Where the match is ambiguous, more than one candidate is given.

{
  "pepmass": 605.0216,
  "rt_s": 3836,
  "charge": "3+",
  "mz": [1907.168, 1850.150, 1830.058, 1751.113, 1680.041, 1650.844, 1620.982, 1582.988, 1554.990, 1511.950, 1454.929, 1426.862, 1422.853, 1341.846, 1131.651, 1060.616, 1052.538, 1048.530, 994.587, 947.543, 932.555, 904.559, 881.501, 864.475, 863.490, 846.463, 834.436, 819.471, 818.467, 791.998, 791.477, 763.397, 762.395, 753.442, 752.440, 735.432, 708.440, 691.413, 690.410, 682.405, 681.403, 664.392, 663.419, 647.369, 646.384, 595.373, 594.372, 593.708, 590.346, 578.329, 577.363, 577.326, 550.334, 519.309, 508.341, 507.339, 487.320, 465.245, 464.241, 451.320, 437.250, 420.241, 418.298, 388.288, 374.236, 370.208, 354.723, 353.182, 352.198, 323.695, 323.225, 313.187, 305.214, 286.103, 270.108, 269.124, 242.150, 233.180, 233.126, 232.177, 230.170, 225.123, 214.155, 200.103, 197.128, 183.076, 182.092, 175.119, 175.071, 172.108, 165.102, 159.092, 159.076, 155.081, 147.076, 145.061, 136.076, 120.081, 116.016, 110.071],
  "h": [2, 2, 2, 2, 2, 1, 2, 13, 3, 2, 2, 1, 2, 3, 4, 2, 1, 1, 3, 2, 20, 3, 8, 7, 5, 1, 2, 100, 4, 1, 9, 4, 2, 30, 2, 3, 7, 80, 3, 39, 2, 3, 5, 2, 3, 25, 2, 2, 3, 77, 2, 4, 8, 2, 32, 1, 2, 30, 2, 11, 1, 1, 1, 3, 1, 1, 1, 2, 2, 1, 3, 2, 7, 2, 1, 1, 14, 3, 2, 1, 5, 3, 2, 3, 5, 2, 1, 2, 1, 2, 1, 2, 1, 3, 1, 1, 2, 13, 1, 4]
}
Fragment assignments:
| m/z | ion |
|---|---|
| 451.320 | y1 |
| 508.341 | y2 |
| 595.373 | y3 |
| 682.405 | y4 |
| 753.442 | y5 |
| 881.501 | y6 |
| 994.587 | y7 |
| 465.245 | b1 |
| 578.329 | b2 |
| 691.413 | b3 |
| 819.471 | b4 |
| 932.555 | b5 |
| 1060.616 | b6 |
| 1131.651 | b7 |
| 577.363 | y3-H2O |
| 664.392 | y4-H2O |
| 735.432 | y5-H2O |
| 863.490 | y6-H2O |
| 864.475 | y6-NH3 |
| 437.250 | a1 |
| 550.334 | a2 |
| 663.419 | a3 |
| 791.477 | a4 |
| 904.559 | a5 |
| 145.061 | int. SG |
| 147.076 | int. SS-CO |
| 159.076 | int. AS |
| 172.108 | int. QA-CO |
| 175.071 | int. SS |
| 200.103 | int. QA |
| 214.155 | int. LQ-CO |
| 242.150 | int. LQ |
| 313.187 | int. IQA |
| 370.208 | int. QIQ |
| 305.214 | cleaved tag |
Best candidate: (+304.21)-C(+57.02)LLQIQASSGK(+304.21) (firm, 99%)
Chemical formula: C66[13C]14H139N17[15N]4O23S
Calculated mass: 1812.0424 Da
Mass error: +0.3 ppm
Share of listed intensity explained: 77%
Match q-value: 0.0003
Observed mass: 1812.043 Da
Order not fixed by the main ion series: none

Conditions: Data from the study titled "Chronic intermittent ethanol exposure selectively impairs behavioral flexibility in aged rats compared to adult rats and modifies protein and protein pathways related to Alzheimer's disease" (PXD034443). The sample analysed here came from Rattus norvegicus. Sample conditions: material: hippocampus; time: aged (70 weeks old at start); tmt mix: ethanol gavage and water gavage rats; fraction: 18. The digesting enzyme was trypsin. MS/MS acquired on Q Exactive HF.